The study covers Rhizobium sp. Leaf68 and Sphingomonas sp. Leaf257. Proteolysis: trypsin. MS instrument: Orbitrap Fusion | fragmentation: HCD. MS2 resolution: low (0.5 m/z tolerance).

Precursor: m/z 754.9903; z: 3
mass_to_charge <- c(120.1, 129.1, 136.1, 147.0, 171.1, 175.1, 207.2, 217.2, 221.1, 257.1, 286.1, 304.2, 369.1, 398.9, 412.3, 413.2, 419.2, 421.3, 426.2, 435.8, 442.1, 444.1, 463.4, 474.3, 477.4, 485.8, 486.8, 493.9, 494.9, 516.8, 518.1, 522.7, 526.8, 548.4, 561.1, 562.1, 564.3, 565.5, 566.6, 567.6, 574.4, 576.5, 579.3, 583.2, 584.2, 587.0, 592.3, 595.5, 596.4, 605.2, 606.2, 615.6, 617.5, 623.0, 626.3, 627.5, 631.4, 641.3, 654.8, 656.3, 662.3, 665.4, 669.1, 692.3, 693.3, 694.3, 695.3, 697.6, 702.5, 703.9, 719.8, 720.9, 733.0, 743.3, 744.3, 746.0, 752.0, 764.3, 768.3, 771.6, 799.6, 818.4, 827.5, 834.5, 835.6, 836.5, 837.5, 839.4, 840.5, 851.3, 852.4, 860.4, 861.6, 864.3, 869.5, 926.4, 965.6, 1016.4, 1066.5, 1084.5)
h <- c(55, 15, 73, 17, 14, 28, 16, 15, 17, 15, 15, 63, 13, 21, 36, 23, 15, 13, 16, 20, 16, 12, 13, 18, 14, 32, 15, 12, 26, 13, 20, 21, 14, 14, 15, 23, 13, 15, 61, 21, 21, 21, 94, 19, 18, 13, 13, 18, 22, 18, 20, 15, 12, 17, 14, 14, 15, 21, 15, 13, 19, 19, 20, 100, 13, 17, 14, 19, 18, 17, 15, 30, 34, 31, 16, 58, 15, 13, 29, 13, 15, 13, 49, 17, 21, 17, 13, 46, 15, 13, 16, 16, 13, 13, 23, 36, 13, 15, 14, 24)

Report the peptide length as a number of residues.
A total of 19 residues.

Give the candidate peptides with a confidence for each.
1) VGC(+57.02)EHGQTFYGTSFIC(+57.02)DER | 0.99

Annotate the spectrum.
175.1	y1
304.2	y2
419.2	y3
579.3	y4
692.3	y5
839.4	y6
926.4	y7
1084.5	y9
583.2	b5
768.3	b7
1016.4	b9
286.1	y2-H2O
851.3	b8-H2O
129.1	a2
120.1	imm(F)
136.1	imm(Y)
693.3	y5 13C
840.5	y6 13C

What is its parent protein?
N-carbamoylputrescine amidase (aguB, A0ABU5LT35, Sphingomonas sanguinis), residues 215 to 233.

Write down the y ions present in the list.
y1, y2, y3, y4, y5, y6, y7 and y9.